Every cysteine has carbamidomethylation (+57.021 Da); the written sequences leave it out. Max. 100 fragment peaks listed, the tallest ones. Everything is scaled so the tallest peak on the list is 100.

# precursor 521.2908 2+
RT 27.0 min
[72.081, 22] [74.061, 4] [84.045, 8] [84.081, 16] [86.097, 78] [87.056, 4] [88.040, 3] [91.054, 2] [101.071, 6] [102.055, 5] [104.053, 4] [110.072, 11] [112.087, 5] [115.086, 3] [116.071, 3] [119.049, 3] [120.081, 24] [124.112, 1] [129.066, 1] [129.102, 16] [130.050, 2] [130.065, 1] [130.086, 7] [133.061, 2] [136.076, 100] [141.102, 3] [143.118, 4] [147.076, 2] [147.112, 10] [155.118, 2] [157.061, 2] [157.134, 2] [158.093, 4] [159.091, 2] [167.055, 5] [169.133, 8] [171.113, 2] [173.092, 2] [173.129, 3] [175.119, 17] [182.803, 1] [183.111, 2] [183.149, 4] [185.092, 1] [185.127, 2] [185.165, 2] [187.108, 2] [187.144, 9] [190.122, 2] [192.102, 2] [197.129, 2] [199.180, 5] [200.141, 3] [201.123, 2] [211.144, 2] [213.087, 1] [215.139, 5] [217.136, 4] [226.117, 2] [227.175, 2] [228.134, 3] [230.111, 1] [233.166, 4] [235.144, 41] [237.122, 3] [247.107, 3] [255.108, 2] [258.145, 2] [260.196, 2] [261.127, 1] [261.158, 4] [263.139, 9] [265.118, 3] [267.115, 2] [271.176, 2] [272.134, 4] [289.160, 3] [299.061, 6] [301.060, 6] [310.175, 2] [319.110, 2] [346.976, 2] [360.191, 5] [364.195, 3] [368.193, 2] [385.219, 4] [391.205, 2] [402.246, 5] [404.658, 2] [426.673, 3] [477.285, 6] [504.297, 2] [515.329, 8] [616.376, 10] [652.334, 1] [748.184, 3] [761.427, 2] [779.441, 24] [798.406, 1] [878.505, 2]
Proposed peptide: YVYTILNR - 0.99
Mods: none; Formula: C49H76N12O13; Calculated monoisotopic mass: 1040.5655 Da; Precursor error: +1.5 ppm; Matched intensity: 59%; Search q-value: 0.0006; Organism: Plasmodium falciparum; Precursor neutral mass: 1040.567 Da; Order taken from the database: none
Interpreted peaks:
y1	175.119
y2	289.160
y3	402.246
y4	515.329
y5	616.376
y6	779.441
y7	878.505
b2	263.139
y1-NH3	158.093
y2-NH3	272.134
y3-NH3	385.219
y6-H2O	761.427
a2	235.144
internal-TI-CO	187.144
internal-TI-H2O	197.129
internal-IL-CO	199.180
internal-LN-CO	200.141
internal-TI	215.139
internal-IL	227.175
internal-LN	228.134
internal-YT-CO	237.122
internal-YT-H2O	247.107
internal-YT	265.118
immonium V	72.081
immonium T	74.061
immonium L/I	86.097
immonium N	87.056
immonium R-NH3	112.087
immonium Y	136.076

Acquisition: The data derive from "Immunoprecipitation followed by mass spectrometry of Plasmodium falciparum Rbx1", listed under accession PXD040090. Source species: Plasmodium falciparum 3D7. The sample: genotype: episomal PfRbx1-myc expression; treatment: Myc-Trap immunoprecipitation; extract: anti-Myc immunoprecipitate eluate. The proteins had been digested by trypsin. Instrument: Q Exactive HF; fragmentation: HCD.